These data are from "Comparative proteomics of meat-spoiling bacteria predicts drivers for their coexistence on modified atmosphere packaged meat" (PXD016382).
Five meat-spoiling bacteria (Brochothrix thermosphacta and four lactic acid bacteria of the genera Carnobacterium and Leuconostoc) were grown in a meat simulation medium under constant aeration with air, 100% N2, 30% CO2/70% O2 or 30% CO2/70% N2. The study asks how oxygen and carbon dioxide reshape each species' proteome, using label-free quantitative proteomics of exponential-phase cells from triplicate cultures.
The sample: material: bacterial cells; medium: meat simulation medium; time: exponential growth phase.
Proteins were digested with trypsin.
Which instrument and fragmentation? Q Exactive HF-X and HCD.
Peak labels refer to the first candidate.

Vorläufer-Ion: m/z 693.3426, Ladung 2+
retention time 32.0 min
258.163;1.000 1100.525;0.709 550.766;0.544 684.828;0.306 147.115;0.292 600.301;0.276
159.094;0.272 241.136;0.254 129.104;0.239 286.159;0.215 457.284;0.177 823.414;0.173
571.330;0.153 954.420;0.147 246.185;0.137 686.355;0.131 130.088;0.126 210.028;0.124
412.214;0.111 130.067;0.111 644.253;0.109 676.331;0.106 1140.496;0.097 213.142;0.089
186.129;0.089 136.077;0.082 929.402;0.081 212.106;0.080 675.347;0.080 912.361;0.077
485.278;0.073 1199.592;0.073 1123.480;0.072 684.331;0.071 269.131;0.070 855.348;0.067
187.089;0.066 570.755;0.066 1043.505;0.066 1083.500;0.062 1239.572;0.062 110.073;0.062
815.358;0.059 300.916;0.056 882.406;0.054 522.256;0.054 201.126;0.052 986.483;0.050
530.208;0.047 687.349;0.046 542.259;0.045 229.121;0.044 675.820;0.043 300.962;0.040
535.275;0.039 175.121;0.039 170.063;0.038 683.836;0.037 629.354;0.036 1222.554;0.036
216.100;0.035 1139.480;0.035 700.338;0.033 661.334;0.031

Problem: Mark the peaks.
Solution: 147.115 [y1], 246.185 [y2], 457.284 [y4], 571.330 [y5], 686.355 [y6], 823.414 [y7], 412.214 [y7^2+], 986.483 [y8], 1043.505 [y9], 522.256 [y9^2+], 1100.525 [y10], 550.766 [y10^2+], 1199.592 [y11], 600.301 [y11^2+], 286.159 [b2], 815.358 [b7], 929.402 [b8], 1140.496 [b10], 570.755 [b10^2+], 1239.572 [b11], 129.104 [y1-18], 130.088 [y1-17], 1083.500 [y10-17], 542.259 [y10-17^2+], 1123.480 [b10-17], 1222.554 [b11-17], 258.163 [a2], 684.331 [prec-18^2+], 684.828 [prec-17^2+], 212.106 [internal NP], 530.208 [internal YHDN], 110.073 [imm H], 136.077 [imm Y], 159.094 [imm W]

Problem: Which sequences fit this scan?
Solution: WVGGYHDNPNVK (confidence 0.99)

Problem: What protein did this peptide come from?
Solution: DNA/RNA non-specific endonuclease (KII88_02175, A0AB35FXG8, Leuconostoc gelidum), residues 157 to 168; number of other genes with the same peptide: 1.

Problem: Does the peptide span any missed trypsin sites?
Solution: Missed sites: 0.

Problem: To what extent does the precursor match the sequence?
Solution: m/z (calc) = 693.3335; error = +13.2 ppm.

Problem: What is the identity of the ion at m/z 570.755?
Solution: That's b10^2+ at m/z 570.755, in other words the first 10 residues (WVGGYHDNPN), charge 2+.